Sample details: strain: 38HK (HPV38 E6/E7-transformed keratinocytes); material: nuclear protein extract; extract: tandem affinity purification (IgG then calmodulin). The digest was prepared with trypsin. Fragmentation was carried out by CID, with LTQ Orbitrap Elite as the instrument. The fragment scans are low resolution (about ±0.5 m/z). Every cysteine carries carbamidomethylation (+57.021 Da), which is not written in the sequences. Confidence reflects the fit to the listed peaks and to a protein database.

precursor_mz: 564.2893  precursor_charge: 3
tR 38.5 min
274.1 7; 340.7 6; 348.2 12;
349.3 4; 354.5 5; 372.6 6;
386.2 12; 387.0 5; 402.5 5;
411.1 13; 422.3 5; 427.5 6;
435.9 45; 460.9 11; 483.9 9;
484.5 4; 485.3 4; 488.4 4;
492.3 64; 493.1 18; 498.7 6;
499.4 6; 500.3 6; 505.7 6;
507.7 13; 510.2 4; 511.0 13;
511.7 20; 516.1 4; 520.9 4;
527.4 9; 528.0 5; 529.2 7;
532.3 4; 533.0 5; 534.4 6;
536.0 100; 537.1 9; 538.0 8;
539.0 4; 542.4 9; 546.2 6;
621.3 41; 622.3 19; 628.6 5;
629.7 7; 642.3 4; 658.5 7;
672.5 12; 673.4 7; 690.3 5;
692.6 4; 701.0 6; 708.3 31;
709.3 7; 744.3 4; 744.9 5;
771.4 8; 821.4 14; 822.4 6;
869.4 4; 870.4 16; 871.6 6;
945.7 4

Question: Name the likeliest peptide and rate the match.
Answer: RVNQCIVISGESGSGK (confidence 99%)

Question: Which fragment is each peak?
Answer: 536.0 -> b9++, 492.3 -> b8++, 435.9 -> b7++, 621.3 -> y7, 708.3 -> y8, 622.3 -> y7 M+1, 870.4 -> b7, 821.4 -> y9, 411.1 -> y9++, 672.5 -> b12++, 348.2 -> y4, 386.2 -> b6++, 460.9 -> y10++, 771.4 -> b6, 709.3 -> y8 M+1, 871.6 -> b7 M+1, 822.4 -> y9 M+1, 701.0 -> b13++

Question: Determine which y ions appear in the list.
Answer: y4, y7, y8, y9 and y10.

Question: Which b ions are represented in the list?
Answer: b6, b7, b8, b9, b12 and b13.